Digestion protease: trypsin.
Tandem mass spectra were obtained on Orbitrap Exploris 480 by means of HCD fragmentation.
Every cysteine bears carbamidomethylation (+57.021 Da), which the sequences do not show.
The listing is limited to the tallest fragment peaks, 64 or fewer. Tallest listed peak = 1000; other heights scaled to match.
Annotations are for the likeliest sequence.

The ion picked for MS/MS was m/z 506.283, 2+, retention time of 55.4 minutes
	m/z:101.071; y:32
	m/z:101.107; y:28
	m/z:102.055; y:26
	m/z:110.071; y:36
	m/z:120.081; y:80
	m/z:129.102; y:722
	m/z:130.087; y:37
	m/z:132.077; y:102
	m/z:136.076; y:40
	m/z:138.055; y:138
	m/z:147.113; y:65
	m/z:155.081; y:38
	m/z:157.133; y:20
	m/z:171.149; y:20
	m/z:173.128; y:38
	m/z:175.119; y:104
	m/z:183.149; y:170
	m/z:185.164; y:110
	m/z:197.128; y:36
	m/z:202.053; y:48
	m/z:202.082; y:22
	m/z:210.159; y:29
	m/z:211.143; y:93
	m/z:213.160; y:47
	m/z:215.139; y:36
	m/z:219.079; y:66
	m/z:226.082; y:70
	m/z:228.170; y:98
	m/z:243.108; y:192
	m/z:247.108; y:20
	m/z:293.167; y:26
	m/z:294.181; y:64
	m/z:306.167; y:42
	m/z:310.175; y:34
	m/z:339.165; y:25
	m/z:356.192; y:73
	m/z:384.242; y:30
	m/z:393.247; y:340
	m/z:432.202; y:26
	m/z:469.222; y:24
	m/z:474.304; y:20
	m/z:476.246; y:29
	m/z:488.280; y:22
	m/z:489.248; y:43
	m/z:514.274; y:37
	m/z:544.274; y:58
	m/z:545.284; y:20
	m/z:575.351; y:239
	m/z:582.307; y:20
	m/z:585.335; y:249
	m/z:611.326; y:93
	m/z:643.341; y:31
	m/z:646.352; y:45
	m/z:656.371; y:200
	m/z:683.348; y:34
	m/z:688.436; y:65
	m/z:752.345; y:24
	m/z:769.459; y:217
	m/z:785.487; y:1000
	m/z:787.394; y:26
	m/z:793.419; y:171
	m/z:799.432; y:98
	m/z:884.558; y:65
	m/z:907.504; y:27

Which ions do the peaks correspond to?
101.071 -> Q immonium; 102.055 -> E immonium; 175.119 -> y1+; 226.082 -> b2-NH3+; 243.108 -> b2+; 293.167 -> y5++; 339.165 -> b3-NH3+; 356.192 -> b3+; 488.280 -> y4+; 585.335 -> y5+; 656.371 -> y6+; 769.459 -> y7+

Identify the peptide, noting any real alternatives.
NQLAPLAER
P(correct): 0.99
Another precursor seems to contribute: KVPITVLSR/2 at m/z 506.83, with 228.170 -> b2+; 474.304 -> y4+; 575.351 -> y5+; 688.436 -> y6+; 785.487 -> y7+; 884.558 -> y8+